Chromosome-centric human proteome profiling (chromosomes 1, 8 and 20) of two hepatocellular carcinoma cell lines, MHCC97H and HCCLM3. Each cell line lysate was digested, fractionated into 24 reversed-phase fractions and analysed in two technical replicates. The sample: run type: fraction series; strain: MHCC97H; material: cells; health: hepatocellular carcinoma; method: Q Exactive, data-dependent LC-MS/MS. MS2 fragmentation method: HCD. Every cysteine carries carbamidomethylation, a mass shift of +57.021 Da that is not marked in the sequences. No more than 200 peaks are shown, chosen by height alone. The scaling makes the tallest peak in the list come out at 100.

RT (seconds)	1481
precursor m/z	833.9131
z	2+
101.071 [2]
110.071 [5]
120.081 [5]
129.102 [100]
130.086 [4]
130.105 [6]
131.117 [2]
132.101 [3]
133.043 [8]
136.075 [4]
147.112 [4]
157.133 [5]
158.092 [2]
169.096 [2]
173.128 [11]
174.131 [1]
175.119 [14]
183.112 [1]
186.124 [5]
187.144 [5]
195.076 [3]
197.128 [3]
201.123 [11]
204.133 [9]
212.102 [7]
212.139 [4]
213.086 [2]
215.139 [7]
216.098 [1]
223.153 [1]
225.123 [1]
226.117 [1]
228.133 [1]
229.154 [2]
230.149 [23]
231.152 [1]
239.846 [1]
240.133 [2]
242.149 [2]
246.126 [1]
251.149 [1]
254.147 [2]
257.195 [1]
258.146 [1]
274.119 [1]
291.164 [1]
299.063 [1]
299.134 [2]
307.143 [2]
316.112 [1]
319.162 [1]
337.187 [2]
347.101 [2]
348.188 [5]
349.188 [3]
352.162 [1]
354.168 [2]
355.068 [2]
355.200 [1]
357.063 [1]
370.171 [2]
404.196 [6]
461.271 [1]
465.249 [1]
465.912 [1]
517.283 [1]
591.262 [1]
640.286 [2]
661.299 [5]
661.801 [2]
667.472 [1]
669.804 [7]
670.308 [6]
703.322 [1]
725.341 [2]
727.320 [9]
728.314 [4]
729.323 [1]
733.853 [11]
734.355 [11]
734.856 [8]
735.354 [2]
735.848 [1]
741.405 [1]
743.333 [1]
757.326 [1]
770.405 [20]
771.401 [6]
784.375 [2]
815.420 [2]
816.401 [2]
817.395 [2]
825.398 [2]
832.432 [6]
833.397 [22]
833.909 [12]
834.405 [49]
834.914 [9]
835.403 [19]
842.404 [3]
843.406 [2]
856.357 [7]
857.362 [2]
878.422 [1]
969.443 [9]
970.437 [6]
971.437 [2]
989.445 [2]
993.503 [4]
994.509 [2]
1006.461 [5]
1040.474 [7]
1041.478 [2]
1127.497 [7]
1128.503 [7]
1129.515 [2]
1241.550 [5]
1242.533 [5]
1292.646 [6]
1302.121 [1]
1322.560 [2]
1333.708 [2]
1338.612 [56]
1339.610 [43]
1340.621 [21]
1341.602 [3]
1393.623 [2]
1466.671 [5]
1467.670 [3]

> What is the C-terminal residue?
The residue is arginine (R).

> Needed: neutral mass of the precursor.
1665.812 Da. Working: subtract the proton mass 1.00728 from the m/z, then multiply by 2.

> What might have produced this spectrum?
{"VTKPNSALESCSFAR": 0.99}

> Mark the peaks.
y12	1338.612
y12 M+1	1339.610
y12 M+2	1340.621
y1	175.119
parent^2	833.909
y13^2 M+1	734.355
a2	173.128
b2	201.123
y13^2	733.853
y8	969.443
y6	727.320
y13^2 M+2	734.856
immonium C(cam)	133.043
y10	1127.497
y7	856.357
y10 M+1	1128.503
y9	1040.474
y12^2	669.804
y12^2 M+1	670.308
y12-17^2	661.299
y13	1466.671
y11	1241.550
immonium F	120.081
y13 M+1	1467.670
y7 M+1	857.362
internal-PNSA	370.171
y13-17^2	725.341
internal-PNS	299.134
y12-17^2 M+1	661.801
y5	640.286
y13^2 M+3	735.354
parent-17^2	825.398
y9 M+1	1041.478
y1-17	158.092
y14^2	784.375
y10 M+2	1129.515
a2 M+1	174.131
b2-18	183.112